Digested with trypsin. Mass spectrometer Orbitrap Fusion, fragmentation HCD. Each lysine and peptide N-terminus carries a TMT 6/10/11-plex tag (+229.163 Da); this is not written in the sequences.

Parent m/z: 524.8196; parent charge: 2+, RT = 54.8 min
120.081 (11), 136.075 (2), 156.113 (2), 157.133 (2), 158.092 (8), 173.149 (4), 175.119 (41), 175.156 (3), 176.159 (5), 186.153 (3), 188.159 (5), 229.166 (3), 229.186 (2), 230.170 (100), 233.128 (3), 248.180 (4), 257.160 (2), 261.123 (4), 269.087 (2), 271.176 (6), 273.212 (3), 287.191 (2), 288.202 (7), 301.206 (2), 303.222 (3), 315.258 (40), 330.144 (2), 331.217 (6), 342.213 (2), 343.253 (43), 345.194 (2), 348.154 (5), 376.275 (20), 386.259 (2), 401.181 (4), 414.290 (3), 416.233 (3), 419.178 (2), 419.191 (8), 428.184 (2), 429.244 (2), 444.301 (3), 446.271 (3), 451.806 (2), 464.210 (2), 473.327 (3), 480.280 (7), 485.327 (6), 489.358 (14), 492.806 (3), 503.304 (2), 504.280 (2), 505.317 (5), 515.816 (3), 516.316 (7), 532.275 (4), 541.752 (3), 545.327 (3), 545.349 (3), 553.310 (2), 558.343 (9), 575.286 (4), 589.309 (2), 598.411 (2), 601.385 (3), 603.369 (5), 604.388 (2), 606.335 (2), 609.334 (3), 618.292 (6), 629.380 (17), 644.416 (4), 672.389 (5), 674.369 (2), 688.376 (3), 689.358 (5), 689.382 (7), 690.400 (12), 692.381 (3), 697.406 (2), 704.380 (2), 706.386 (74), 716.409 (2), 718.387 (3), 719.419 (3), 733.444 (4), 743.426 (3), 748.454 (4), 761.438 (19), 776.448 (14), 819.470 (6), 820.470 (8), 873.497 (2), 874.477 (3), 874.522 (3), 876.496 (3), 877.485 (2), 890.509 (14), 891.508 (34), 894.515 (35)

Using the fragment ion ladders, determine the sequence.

Since the precursor at m/z 524.8196 has charge 2+, its neutral mass is 1047.625 Da.

Take water plus a proton (19.018) as the start and read the y series from the C-terminus:
y1 175.119: +156.101 = R
y2 288.202: +113.083 = L/I
y4 446.271: +158.069 = possibly A + S, or G + T
y5 609.334: +163.063 = Y
y6 706.386: +97.052 = P
Step from the final y ion to the whole peptide (MH+): 342.25 = L/I with the terminal +229.16

The b ladder begins at 1.007 (a proton) and is read from the N-terminus:
b1 343.253: +342.246 = L/I with the terminal +229.16
b3 603.369: +260.116 = possibly L/I + M(+15.99), or P + Y
b4 690.400: +87.031 = S
b5 761.438: +71.038 = A
b6 874.522: +113.084 = L/I
Subtract the last b ion from the whole peptide (MH+, less water): 156.10 = R

Result: IPYSAIR, 1047.628 Da (calculated). Telling L from I takes more than these masses.

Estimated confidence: 99%
Peaks accounted for:
mz,ion
136.075,imm(Y)
158.092,y1-NH3
175.119,y1
230.170,cleaved tag
271.176,y2-NH3
288.202,y2
315.258,a1
330.144,int(PYS-H2O)
342.213,y3-NH3
343.253,b1
348.154,int(PYS)
419.191,int(PYSA)
429.244,y4-NH3
446.271,y4
515.816,parent-H2O++
532.275,int(PYSAI)
603.369,b3
609.334,y5
672.389,b4-H2O
688.376,y6-H2O
689.358,y6-NH3
690.400,b4
706.386,y6
733.444,a5
743.426,b5-H2O
761.438,b5
874.522,b6